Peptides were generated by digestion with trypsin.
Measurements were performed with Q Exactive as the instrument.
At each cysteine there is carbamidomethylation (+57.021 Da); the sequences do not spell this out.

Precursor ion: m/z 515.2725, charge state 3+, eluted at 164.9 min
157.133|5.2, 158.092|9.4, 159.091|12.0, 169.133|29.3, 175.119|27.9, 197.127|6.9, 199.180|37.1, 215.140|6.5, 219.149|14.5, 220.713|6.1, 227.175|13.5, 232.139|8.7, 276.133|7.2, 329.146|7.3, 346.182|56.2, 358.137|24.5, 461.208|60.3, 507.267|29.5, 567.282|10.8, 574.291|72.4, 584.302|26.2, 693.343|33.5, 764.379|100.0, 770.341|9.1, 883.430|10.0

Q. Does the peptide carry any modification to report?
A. Modifications to report: none.

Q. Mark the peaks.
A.
- y1 +R, 175.119
- y2 +G, 232.139
- y4 +FQ, 507.267
- y5 +W, 693.343
- y6 +A, 764.379
- b2 +IL, 227.175
- b6, 584.302
- y1-NH3, 158.092
- a2, 199.180
- int. PV-CO, 169.133
- int. PV, 197.127
- int. FQ, 276.133
- int. ADGN, 358.137
- Imm-W, 159.091

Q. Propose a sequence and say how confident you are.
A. {"ILADGNPVAWFQGR": 0.99}

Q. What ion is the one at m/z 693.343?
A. The ion y5 accounts for m/z 693.343: the last 5 residues (WFQGR), charge 1+.

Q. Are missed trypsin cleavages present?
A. Zero.

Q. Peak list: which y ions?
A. y1, y2, y4, y5 and y6.

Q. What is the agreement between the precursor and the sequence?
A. m/z (calc) = 515.2720; error = +0.9 ppm.